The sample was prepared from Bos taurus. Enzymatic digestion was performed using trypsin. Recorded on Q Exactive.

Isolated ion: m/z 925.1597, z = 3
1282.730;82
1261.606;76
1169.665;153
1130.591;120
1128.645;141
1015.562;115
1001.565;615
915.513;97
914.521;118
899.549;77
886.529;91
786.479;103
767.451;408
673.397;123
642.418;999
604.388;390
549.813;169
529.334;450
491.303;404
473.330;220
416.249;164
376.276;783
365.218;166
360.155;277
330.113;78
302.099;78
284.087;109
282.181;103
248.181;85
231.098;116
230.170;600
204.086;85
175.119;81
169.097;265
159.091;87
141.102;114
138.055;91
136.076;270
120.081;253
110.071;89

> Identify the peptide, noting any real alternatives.
[TMT6plex]-WLIPFDPALTEMDTFYLDK[TMT6plex] [0.99]

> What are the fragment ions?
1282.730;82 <b9>
1261.606;76 <?>
1169.665;153 <b8>
1130.591;120 <y7>
1128.645;141 <?>
1015.562;115 <y6>
1001.565;615 <b6>
915.513;97 <?>
914.521;118 <y5>
899.549;77 <?>
886.529;91 <b5>
786.479;103 <?>
767.451;408 <y4>
673.397;123 <?>
642.418;999 <b3>
604.388;390 <y3>
549.813;169 <?>
529.334;450 <b2>
491.303;404 <y2>
473.330;220 <?>
416.249;164 <b1>
376.276;783 <y1>
365.218;166 <?>
360.155;277 <int. PFD>
330.113;78 <?>
302.099;78 <?>
284.087;109 <?>
282.181;103 <int. PAL>
248.181;85 <?>
231.098;116 <int. TE>
230.170;600 <tag ion>
204.086;85 <?>
175.119;81 <?>
169.097;265 <int. PA>
159.091;87 <immonium W>
141.102;114 <int. PA-CO>
138.055;91 <?>
136.076;270 <immonium Y>
120.081;253 <immonium F>
110.071;89 <?>

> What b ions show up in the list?
b1, b2, b3, b5, b6, b8 and b9.

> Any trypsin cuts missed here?
The peptide contains none.

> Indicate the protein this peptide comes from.
SERPINA10 protein (SERPINA10, A5PJ69), residues 250 to 268.